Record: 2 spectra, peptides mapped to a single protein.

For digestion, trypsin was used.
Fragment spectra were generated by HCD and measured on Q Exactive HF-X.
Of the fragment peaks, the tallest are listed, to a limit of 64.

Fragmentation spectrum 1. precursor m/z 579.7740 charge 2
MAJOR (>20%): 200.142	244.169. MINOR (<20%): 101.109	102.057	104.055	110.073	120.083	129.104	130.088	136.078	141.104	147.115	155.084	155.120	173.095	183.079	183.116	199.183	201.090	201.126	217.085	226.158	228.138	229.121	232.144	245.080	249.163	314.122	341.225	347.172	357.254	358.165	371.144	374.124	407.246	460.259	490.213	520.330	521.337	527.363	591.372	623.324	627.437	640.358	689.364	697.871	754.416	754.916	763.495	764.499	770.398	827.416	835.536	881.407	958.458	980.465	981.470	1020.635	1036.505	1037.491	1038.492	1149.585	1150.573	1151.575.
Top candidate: EAMGFYLDGR (near certain)
Annotation: 623.324 -> y5; 827.416 -> y7; 232.144 -> y2; 201.090 -> b2; 104.055 -> M immonium; 120.083 -> F immonium; 460.259 -> y4; 314.122 -> b3-H2O; 173.095 -> a2; 371.144 -> b4-H2O; 958.458 -> y8; 136.078 -> Y immonium; 770.398 -> y6; 347.172 -> y3; 102.057 -> a1; 183.079 -> b2-H2O
Probably mixed in: NILDEENAAHVGIIPK (3+), giving 147.115 -> y1; 228.138 -> b2; 244.169 -> y2; 341.225 -> b3; 357.254 -> y3; 527.363 -> y5; 763.495 -> y7

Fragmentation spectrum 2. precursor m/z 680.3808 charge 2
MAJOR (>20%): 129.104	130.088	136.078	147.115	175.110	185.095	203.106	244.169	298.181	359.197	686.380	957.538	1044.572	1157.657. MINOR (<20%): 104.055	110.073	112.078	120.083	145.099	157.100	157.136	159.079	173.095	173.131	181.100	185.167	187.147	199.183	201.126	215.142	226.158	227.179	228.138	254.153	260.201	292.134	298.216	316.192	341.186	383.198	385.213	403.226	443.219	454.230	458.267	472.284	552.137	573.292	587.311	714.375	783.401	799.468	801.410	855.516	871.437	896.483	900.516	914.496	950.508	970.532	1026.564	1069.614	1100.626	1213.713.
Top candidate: TTLSGTLVDIDPK (near certain)
Annotation: 244.169 -> y2; 203.106 -> b2; 1044.572 -> y10; 185.095 -> b2-H2O; 298.181 -> b3-H2O; 175.110 -> a2; 130.088 -> y1-NH3; 957.538 -> y9; 686.380 -> y6; 1157.657 -> y11; 359.197 -> y3; 147.115 -> y1; 129.104 -> y1-H2O; 587.311 -> y5; 201.126 -> int LS; 472.284 -> y4; 799.468 -> y7; 226.158 -> y2-H2O; 187.147 -> int TL-CO; 900.516 -> y8; 341.186 -> y3-H2O; 215.142 -> int TL; 1026.564 -> y10-H2O; 173.131 -> int LS-CO; 443.219 -> int VDID; 159.079 -> int GT; 316.192 -> b3; 385.213 -> b4-H2O; 403.226 -> b4

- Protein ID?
  2'3' and 3'5' cyclic nucleotide monophosphates phosphodiesterase involved in biofilm formation (pdeB, A0A1D2KHD5, Brochothrix thermosphacta).

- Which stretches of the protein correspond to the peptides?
  EAMGFYLDGR (158-167), TTLSGTLVDIDPK (233-245).

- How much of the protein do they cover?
  Sequence coverage is 9% (23 of 266 residues).